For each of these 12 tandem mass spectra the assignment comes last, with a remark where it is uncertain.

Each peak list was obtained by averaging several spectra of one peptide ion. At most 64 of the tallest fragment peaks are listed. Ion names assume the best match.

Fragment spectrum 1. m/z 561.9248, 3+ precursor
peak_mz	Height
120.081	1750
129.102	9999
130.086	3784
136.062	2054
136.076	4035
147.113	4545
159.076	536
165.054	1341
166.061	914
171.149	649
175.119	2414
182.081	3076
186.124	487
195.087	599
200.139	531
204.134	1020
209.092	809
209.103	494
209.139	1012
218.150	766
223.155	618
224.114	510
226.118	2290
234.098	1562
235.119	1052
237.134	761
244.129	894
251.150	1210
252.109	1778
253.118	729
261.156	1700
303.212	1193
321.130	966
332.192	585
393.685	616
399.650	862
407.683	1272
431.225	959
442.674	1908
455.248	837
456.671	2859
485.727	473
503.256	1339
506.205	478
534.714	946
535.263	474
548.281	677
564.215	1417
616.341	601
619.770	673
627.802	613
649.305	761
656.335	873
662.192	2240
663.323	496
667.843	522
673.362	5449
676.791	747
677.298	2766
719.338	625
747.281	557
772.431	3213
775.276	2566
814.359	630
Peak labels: [(129.102, "y1-H2O"), (130.086, "y1-NH3"), (147.113, "y1"), (195.087, "int(GH)"), (209.139, "int(HV-CO)"), (223.155, "int(IH-CO)"), (224.114, "a3"), (234.098, "b3-H2O"), (237.134, "int(HV)"), (244.129, "y2-NH3"), (251.150, "int(IH)"), (252.109, "b3"), (261.156, "y2"), (321.130, "b4-H3PO4"), (332.192, "y3"), (407.683, "b9-H3PO4^2+"), (455.248, "y9^2+"), (456.671, "b9^2+"), (485.727, "b11-H3PO4^2+"), (503.256, "y5"), (506.205, "b10^2+"), (534.714, "b11^2+"), (564.215, "b7-H3PO4"), (616.341, "y6"), (619.770, "b13^2+"), (627.802, "b14-H3PO4^2+"), (656.335, "y7-NH3"), (662.192, "b7"), (663.323, "b15-H3PO4^2+"), (667.843, "y14-H3PO4^2+"), (673.362, "y7"), (676.791, "b14^2+"), (677.298, "b8-H3PO4"), (747.281, "a8"), (772.431, "y8"), (775.276, "b8"), (814.359, "b9-H3PO4")]
ID: GGHS(ph)GGEIHVGLGNANK
Confidence: near certain
Lower-ranked matches: none

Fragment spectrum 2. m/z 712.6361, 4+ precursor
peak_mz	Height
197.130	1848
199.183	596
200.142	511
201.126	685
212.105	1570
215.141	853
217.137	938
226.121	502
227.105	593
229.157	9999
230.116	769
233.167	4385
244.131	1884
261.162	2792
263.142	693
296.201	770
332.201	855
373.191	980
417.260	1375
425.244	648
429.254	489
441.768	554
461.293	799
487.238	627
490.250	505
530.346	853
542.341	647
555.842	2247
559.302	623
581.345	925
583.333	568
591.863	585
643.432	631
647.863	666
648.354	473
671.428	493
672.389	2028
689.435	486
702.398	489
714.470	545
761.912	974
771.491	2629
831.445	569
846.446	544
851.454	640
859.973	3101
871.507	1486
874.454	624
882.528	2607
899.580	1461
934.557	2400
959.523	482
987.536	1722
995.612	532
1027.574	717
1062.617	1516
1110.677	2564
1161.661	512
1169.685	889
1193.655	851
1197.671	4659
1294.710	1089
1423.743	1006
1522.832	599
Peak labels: [(233.167, "a2"), (261.162, "b2"), (296.201, "int(PVV)"), (332.201, "b3"), (373.191, "int(PFQ)"), (417.260, "y4"), (425.244, "int(PVVE)"), (429.254, "b4"), (487.238, "int(PFQN)"), (530.346, "y5"), (542.341, "b5"), (583.333, "int(PLPFQ)"), (643.432, "y6"), (647.863, "y12^2+"), (648.354, "y12^2+ M+1"), (714.470, "y7"), (761.912, "y14^2+"), (771.491, "y8"), (851.454, "y16-NH3^2+"), (859.973, "y16^2+"), (934.557, "y9"), (1062.617, "y10"), (1193.655, "y11"), (1294.710, "y12"), (1423.743, "y13"), (1522.832, "y14")]
ID: FIAPLPFQNTPVVETMQYGALLGGKR
Confidence: near certain
Lower-ranked matches: none

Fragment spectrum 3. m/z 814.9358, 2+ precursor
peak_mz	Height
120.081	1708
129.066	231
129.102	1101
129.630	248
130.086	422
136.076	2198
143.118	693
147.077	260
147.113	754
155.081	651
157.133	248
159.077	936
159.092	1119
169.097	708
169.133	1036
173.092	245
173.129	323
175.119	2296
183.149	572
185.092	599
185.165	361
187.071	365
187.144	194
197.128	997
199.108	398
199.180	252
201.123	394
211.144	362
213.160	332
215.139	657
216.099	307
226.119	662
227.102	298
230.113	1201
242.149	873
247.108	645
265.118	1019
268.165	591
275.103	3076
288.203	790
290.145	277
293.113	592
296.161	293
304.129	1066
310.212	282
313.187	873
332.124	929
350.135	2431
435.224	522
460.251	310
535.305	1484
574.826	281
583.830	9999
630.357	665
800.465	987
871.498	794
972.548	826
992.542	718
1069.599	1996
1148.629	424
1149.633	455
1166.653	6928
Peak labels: [(129.066, "int(AG)"), (136.076, "imm. Y"), (155.081, "int(TA-H2O)"), (173.092, "int(TA)"), (175.119, "y1"), (183.149, "int(LP-CO)"), (199.108, "int(PT)"), (211.144, "int(LP)"), (230.113, "int(TAG)"), (242.149, "int(AGL)"), (265.118, "a2"), (268.165, "int(GLP)"), (275.103, "b2-H2O"), (290.145, "y2"), (293.113, "b2"), (296.161, "int(PPT)"), (332.124, "b3-H2O"), (350.135, "b3"), (460.251, "y4"), (535.305, "y11^2+"), (574.826, "y12-H2O^2+"), (583.830, "y12^2+"), (630.357, "y6"), (800.465, "y8"), (871.498, "y9"), (972.548, "y10"), (1069.599, "y11"), (1149.633, "y12-NH3"), (1166.653, "y12")]
ID: EYGLPPTAGLGIGIDR
Confidence: near certain
Lower-ranked matches: none

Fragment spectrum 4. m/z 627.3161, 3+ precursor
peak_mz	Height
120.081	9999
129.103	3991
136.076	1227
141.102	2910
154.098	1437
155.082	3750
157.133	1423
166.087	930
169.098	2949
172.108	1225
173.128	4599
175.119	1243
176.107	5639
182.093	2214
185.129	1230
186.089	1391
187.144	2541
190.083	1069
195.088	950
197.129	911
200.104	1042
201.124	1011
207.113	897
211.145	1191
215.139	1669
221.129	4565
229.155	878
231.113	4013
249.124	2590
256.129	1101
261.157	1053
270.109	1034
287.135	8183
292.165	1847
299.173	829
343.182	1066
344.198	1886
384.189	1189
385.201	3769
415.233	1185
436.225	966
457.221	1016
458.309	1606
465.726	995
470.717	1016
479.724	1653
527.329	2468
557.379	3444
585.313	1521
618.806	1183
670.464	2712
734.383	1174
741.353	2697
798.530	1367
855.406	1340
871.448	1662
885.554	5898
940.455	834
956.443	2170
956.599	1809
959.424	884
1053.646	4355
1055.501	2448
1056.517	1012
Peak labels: [(120.081, "imm. F"), (136.076, "imm. Y"), (190.083, "y2"), (221.129, "a2"), (231.113, "b2-H2O"), (249.124, "b2"), (270.109, "y3-NH3"), (287.135, "y3"), (344.198, "b3-H2O"), (415.233, "y4"), (436.225, "y8^2+"), (457.221, "int(HGVY)"), (734.383, "y7"), (871.448, "y8")]
ID: FTIAASFGN(deam)VHGVYKPGN
Confidence: very likely
Lower-ranked matches: none

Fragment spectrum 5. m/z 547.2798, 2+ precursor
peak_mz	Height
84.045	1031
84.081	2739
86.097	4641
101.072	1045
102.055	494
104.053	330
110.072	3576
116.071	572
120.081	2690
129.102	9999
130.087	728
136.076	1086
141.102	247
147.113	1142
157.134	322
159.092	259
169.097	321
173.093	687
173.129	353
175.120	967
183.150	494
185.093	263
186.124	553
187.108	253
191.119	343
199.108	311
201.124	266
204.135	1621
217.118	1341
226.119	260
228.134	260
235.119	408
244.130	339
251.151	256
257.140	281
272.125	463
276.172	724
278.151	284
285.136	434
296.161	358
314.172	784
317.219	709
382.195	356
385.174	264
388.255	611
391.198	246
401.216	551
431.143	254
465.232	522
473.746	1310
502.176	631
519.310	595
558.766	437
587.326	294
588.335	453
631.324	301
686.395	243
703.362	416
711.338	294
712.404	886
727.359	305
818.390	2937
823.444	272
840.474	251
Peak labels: [(84.045, "imm. E-H2O"), (84.081, "imm. K-NH3"), (86.097, "imm. L/I"), (102.055, "imm. E"), (120.081, "imm. F"), (129.102, "y1-H2O"), (130.087, "y1-NH3"), (147.113, "y1"), (186.124, "y2-H2O"), (187.108, "y2-NH3"), (204.135, "y2"), (272.125, "int(AEA)"), (276.172, "b2"), (296.161, "int(EAL-H2O)"), (314.172, "int(EAL)"), (317.219, "y3"), (388.255, "y4"), (391.198, "b3"), (431.143, "int(DDAE)"), (473.746, "y9^2+"), (588.335, "y6"), (703.362, "y7"), (818.390, "y8")]
ID: FKDDAEALGK
Confidence: near certain
Lower-ranked matches: none

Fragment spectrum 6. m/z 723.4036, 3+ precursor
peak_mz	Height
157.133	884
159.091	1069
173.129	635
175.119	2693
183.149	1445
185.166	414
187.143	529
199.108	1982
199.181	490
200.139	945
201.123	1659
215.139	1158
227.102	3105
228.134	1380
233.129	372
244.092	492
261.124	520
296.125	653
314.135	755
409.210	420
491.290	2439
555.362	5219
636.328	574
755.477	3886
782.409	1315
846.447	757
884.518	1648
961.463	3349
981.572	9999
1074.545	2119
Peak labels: [(173.129, "int(SL-CO)"), (175.119, "y1"), (199.108, "int(PE-CO)"), (200.139, "int(LN-CO)"), (201.123, "int(SL)"), (227.102, "int(PE)"), (228.134, "int(LN)"), (296.125, "int(PES-H2O)"), (314.135, "int(PES)"), (491.290, "y9^2+"), (555.362, "y5"), (755.477, "y7"), (884.518, "y8"), (961.463, "b8"), (981.572, "y9"), (1074.545, "b9")]
ID: FKLNDVEDILPESLPLGIR
Confidence: very likely
Lower-ranked matches: none

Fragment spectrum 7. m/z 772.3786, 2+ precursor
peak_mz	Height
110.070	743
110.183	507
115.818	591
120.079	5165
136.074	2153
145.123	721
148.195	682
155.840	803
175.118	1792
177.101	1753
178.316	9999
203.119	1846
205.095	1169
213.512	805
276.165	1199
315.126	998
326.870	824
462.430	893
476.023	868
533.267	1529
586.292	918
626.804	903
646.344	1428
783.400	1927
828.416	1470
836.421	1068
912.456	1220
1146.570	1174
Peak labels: [(110.070, "imm. H"), (120.079, "imm. F"), (175.118, "y1"), (177.101, "a2"), (205.095, "b2"), (276.165, "y2"), (315.126, "int(AQD)"), (533.267, "y5"), (646.344, "y6"), (783.400, "y7"), (912.456, "y8")]
ID: GFAQDIEHIAGETR
Confidence: near certain
Lower-ranked matches: none

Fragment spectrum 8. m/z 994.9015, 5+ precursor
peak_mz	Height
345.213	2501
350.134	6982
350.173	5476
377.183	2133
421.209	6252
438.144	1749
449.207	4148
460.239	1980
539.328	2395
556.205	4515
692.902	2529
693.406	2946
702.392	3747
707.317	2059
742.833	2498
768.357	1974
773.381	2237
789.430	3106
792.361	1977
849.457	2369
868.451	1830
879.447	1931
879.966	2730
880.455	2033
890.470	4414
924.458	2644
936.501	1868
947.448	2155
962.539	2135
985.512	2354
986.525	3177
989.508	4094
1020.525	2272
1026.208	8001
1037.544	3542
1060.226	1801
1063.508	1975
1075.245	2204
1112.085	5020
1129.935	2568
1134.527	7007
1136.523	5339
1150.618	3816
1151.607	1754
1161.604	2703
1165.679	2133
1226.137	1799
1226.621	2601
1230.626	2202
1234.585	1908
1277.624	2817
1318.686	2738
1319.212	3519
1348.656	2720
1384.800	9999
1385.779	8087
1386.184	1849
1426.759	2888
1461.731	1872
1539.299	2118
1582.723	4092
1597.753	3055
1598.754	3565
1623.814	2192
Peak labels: [(350.134, "b3"), (421.209, "a4"), (449.207, "b4"), (702.392, "y7"), (707.317, "int(PHHTAY)"), (773.381, "b7"), (789.430, "y8"), (868.451, "y16^2+"), (879.447, "y24^3+"), (890.470, "y9"), (985.512, "y18^2+"), (1020.525, "y10-NH3"), (1026.208, "y29^3+"), (1037.544, "y10"), (1129.935, "y32^3+"), (1150.618, "y11"), (1151.607, "y11 M+1"), (1234.585, "b11"), (1318.686, "y24^2+"), (1426.759, "y13")]
ID: FSDVPNLTSLC(cam)YN(deam)APLTPQGSAPLQLSQPHHTAYIIFTSGSTGRPK
Confidence: likely
Lower-ranked matches: none

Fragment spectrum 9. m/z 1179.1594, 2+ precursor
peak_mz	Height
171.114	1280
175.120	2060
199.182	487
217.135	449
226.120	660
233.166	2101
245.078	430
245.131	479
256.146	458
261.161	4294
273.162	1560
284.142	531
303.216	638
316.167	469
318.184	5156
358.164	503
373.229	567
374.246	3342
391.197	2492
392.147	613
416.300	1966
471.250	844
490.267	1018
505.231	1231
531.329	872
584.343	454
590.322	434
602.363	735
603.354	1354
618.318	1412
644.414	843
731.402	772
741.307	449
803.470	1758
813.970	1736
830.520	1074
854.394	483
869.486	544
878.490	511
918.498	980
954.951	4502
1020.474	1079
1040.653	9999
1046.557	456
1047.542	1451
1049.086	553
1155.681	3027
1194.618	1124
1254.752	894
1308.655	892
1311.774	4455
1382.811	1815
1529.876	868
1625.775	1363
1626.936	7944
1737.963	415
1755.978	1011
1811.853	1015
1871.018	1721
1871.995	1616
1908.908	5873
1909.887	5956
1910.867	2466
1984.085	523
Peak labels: [(175.120, "y1"), (217.135, "int(PF-CO)"), (233.166, "a2"), (245.078, "int(DE)"), (245.131, "int(PF)"), (261.161, "b2"), (303.216, "y2"), (316.167, "int(PFA)"), (358.164, "int(LDE)"), (374.246, "b3"), (416.300, "y3"), (471.250, "int(LLDE)"), (531.329, "y4"), (584.343, "b5-H2O"), (602.363, "b5"), (644.414, "y5"), (731.402, "b6"), (813.970, "y15^2+"), (830.520, "y7"), (869.486, "y16-H2O^2+"), (878.490, "y16^2+"), (1040.653, "y9"), (1046.557, "b9"), (1049.086, "y19^2+"), (1155.681, "y10"), (1254.752, "y11"), (1311.774, "y12"), (1382.811, "y13"), (1529.876, "y14"), (1626.936, "y15"), (1737.963, "y16-H2O"), (1755.978, "y16"), (1871.018, "y17"), (1871.995, "y17 M+1"), (1984.085, "y18")]
ID: FILLDEPFAGVDPISVIDIKR
Confidence: near certain
Lower-ranked matches: none

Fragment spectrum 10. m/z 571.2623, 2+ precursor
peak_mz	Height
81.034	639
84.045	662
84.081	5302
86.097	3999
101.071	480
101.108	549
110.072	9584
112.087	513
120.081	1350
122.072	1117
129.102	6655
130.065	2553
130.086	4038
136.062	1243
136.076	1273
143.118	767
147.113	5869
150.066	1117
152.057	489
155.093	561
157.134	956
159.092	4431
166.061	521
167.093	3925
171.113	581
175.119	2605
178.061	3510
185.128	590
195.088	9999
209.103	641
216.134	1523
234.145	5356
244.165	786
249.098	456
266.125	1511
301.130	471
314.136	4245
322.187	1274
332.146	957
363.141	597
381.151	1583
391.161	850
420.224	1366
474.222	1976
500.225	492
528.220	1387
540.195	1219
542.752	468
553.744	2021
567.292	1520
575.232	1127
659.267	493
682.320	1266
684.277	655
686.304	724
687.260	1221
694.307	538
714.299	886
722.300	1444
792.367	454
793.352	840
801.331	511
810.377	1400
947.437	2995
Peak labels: [(84.045, "imm. Q-NH3"), (84.081, "imm. K-NH3"), (101.071, "imm. Q"), (101.108, "imm. K"), (110.072, "imm. H"), (120.081, "imm. F"), (129.102, "y1-H2O"), (130.086, "y1-NH3"), (147.113, "y1"), (159.092, "imm. W"), (167.093, "a2"), (195.088, "b2"), (216.134, "y2-H2O"), (234.145, "y2"), (266.125, "int(HQ)"), (314.136, "b3-H2O"), (332.146, "b3"), (381.151, "int(HQD)"), (391.161, "int(QDF)"), (420.224, "y3"), (474.222, "y7^2+"), (528.220, "int(HQDF)"), (542.752, "y8^2+"), (567.292, "y4"), (575.232, "b5"), (682.320, "y5"), (694.307, "a6"), (722.300, "b6"), (792.367, "y6-H2O"), (793.352, "y6-NH3"), (810.377, "y6"), (947.437, "y7")]
ID: GHHQDFWSK
Confidence: near certain
Lower-ranked matches: none

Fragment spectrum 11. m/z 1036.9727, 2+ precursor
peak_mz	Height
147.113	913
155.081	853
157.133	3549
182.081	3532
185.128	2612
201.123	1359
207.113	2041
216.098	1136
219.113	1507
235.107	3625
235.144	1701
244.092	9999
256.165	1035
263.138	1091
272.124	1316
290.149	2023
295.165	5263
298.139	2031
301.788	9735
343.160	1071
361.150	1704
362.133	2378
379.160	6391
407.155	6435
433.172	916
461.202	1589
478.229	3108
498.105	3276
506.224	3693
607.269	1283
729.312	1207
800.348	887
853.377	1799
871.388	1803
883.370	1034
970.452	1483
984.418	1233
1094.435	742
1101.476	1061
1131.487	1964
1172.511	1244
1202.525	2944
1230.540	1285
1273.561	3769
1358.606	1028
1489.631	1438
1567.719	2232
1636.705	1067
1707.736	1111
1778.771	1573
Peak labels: [(182.081, "y1"), (216.098, "a3"), (244.092, "b3"), (256.165, "int(AAL)"), (272.124, "int(DVG)"), (290.149, "int(FAA)"), (295.165, "y2"), (379.160, "a4"), (407.155, "b4"), (478.229, "a5"), (506.224, "b5"), (607.269, "b6"), (1230.540, "b12"), (1358.606, "b13"), (1489.631, "b14"), (1567.719, "y14"), (1636.705, "b15"), (1707.736, "b16"), (1778.771, "b17")]
ID: GDAYVTSDVGQHQMFAALY
Confidence: near certain
Lower-ranked matches: none

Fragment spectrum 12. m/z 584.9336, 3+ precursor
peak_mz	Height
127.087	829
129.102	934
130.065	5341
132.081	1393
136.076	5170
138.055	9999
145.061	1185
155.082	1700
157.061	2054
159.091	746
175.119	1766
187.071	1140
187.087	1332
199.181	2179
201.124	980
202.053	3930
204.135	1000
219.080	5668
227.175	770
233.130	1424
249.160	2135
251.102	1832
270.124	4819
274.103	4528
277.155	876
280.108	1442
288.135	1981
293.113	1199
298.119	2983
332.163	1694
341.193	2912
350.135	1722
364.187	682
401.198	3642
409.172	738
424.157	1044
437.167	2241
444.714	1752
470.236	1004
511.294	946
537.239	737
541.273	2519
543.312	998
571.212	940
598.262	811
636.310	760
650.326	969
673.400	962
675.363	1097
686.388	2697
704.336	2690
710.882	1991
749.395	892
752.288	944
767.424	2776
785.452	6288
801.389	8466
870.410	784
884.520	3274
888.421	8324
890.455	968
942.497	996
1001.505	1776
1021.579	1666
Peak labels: [(129.102, "y1-H2O"), (136.076, "imm. Y"), (159.091, "imm. W"), (204.135, "y2"), (274.103, "int(SGE)"), (288.135, "a2"), (298.119, "b2-H2O"), (332.163, "int(PYA)"), (341.193, "y3"), (350.135, "int(GEY)"), (364.187, "int(YIS)"), (401.198, "y7^2+"), (437.167, "int(SGEY)"), (444.714, "y8^2+"), (470.236, "y4"), (541.273, "y5"), (571.212, "b5-H2O"), (598.262, "int(PYAEH)"), (704.336, "y6"), (752.288, "b6"), (801.389, "y7"), (870.410, "y8-H2O"), (888.421, "y8"), (1001.505, "y9")]
ID: EWSGEYISPYAEHGK
Confidence: near certain
Lower-ranked matches: none

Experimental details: The biological material was derived from Escherichia coli. Precursors were fragmented using HCD.